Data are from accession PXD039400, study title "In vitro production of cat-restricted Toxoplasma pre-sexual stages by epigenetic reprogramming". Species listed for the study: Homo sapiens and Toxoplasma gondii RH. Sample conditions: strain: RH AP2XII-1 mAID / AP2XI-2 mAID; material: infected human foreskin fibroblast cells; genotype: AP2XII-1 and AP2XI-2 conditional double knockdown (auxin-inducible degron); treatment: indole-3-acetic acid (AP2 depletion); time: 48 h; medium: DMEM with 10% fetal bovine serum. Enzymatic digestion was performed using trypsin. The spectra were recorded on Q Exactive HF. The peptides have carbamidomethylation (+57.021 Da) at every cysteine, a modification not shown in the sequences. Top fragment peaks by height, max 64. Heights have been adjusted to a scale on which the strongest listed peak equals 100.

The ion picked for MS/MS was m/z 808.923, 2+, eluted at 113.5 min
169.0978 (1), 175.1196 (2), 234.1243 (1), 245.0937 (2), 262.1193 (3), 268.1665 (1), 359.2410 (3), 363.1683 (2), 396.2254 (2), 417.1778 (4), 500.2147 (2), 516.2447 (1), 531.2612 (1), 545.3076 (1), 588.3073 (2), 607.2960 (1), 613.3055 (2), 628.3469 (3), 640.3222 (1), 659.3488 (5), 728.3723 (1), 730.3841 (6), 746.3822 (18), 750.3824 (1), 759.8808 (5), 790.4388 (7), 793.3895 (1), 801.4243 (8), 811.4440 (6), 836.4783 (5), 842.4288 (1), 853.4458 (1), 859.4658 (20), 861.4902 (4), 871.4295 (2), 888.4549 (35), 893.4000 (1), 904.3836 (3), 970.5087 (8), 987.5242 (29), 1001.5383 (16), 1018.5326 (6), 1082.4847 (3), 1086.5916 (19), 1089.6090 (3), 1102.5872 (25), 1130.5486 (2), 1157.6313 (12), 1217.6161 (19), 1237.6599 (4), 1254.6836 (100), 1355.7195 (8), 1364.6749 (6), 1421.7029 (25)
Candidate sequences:
- NFTPAVQLSANDAIR (very strong, 99%)
Mods: none
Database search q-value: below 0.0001
Taxon: Toxoplasma gondii
Measured neutral mass: 1615.831 Da
Ion assignments:
ion	m/z
y12	1254.6836
y9	987.5242
y8	859.4658
y10	1086.5916
y7	746.3822
y11	1157.6313
y13	1355.7195
y6	659.3488
y12-NH3	1237.6599
b2	262.1193
y3	359.2410
b6-NH3	613.3055
b3	363.1683
int(PAVQ)	396.2254
y1	175.1196
y5	588.3073
b2-NH3	245.0937
a2	234.1243
b5	531.2612
y7-H2O	728.3723
int(PAV)	268.1665
int(PA)	169.0978
Probable co-eluting peptide: VPGFDTISAANEQLR/2 at m/z 809.42, with b5 516.2447, y4 545.3076, b7 730.3841, y7 801.4243, b9 888.4549, y9 1001.5383, y10 1102.5872, y11 1217.6161, y13 1421.7029